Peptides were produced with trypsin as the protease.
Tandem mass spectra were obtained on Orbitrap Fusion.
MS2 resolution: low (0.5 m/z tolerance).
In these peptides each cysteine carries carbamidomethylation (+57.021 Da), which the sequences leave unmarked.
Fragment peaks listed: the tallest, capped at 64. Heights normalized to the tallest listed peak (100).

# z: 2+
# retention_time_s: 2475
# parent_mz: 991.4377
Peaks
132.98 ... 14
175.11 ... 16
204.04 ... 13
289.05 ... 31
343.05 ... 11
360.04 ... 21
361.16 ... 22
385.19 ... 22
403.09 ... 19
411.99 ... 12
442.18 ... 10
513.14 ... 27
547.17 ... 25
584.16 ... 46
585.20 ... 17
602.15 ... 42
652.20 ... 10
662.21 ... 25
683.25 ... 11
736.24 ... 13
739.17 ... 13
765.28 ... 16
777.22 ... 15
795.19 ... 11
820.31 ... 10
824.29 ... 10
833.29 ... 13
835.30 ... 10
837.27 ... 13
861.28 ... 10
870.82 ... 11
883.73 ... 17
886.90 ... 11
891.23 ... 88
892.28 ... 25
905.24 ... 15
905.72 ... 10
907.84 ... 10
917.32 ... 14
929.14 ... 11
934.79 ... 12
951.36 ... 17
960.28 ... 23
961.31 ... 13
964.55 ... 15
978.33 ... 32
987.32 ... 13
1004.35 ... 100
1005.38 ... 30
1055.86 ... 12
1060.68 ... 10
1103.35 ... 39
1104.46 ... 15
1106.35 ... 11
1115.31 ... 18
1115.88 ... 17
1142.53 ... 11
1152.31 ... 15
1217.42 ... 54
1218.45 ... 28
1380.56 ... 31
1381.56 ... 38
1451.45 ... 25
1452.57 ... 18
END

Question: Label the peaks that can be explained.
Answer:
| m/z | ion |
|---|---|
| 175.11 | y1 +R |
| 361.16 | y3 +AD |
| 547.17 | y5 +GE |
| 662.21 | y6 +D |
| 777.22 | y7 +D |
| 891.23 | y8 +N |
| 1004.35 | y9 +L |
| 1103.35 | y10 +V |
| 1217.42 | y11 +N |
| 1380.56 | y12 +Y |
| 1451.45 | y13 +A |
| 403.09 | b3 +EIC |
| 602.15 | b5 +QA |
| 765.28 | b6 +Y |
| 978.33 | b8 +NV |
| 343.05 | y3-H2O |
| 987.32 | y9-NH3 |
| 513.14 | b4-H2O |
| 584.16 | b5-H2O |
| 861.28 | b7-H2O |
| 960.28 | b8-H2O |
| 892.28 | y8 M+1 |
| 1005.38 | y9 M+1 |
| 1104.46 | y10 M+1 |
| 1218.45 | y11 M+1 |
| 1452.57 | y13 M+1 |

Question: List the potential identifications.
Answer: EICQAYNVLNDDGEADR (very strong)